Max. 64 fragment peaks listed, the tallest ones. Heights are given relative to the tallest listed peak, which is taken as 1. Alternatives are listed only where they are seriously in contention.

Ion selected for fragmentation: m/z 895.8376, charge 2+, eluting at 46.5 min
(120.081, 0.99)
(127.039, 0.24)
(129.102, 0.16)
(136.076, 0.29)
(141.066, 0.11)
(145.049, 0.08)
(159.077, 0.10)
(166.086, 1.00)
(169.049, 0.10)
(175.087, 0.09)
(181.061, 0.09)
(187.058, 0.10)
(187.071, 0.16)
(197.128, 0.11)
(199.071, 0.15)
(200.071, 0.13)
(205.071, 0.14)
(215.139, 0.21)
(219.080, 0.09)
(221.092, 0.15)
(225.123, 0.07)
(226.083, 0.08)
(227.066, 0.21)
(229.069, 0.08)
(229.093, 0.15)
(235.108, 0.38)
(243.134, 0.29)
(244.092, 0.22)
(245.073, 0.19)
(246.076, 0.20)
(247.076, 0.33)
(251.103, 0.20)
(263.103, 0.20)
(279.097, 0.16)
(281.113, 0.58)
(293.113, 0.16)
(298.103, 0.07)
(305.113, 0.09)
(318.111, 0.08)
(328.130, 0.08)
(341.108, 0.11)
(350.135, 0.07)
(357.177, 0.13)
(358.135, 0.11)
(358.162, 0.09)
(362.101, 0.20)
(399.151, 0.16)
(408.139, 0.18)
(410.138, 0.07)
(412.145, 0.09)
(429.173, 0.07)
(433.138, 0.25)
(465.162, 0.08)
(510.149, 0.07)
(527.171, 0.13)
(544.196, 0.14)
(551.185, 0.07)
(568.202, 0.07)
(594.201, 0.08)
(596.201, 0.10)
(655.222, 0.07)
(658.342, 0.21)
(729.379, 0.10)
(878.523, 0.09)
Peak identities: imm(F) (120.081), imm(Y) (136.076), a2 (159.077), y1 (166.086), b2 (187.071), y2-H2O (263.103), y2 (281.113), b3 (318.111), NEL internal (357.177), NNE internal (358.135), LED internal (358.162), DMD internal (362.101), DYE internal (408.139), MDY internal (410.138), ANNE internal (429.173), b4 (433.138), a5 (568.202), b5 (596.201)
Candidate: ADMDYEDANNELEDF - 0.80

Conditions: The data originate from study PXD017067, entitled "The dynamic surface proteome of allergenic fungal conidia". Sample conditions: organism: Alternaria alternata; material: resting conidia. Proteins were cut into peptides with trypsin. The instrument used was Q Exactive.